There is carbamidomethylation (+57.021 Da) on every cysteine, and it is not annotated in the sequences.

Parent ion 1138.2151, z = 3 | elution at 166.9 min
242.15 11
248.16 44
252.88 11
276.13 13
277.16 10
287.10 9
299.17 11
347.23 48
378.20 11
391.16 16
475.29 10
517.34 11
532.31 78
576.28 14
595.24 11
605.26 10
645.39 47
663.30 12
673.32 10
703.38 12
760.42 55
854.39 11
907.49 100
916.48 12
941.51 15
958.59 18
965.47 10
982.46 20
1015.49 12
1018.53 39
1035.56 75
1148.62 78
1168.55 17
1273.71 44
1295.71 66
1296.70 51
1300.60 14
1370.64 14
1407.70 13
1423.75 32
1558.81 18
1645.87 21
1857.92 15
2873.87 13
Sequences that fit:
1. LYTQAGGYGAWMASVNDGFQFLQFDLGQVTK - high, 99%
Modifications: none | Chemical formula: C157H226N38O46S | Theoretical neutral mass: 3411.6234 Da | Intensity explained: 72% | Cleavages seen: 17 of 30 | Precursor neutral mass: 3411.623 Da | Residues the ladder does not order: L1-Y2, Q4-Y8, G9-A10, M12-A13, S14-F19, T30-K31
Identified fragments: y2 248.16 | y3 347.23 | y4 475.29 | y5 532.31 | y6 645.39 | y7 760.42 | y8 907.49 | y9 1035.56 | y10 1148.62 | y11 1295.71 | y12 1423.75 | b2 277.16 | b3 378.20 | b8 854.39 | b10 982.46 | b11 1168.55 | b13 1370.64 | y9-NH3 1018.53 | y12-H2O(2+) 703.38 | b7-H2O 673.32 | internal LQ 242.15 | internal FQ 276.13 | internal NDG 287.10 | internal LGQ 299.17 | internal QFD 391.16

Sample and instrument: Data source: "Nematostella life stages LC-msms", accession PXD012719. organism=Nematostella vectensis. The protease here was trypsin. These are HCD spectra acquired on Q Exactive.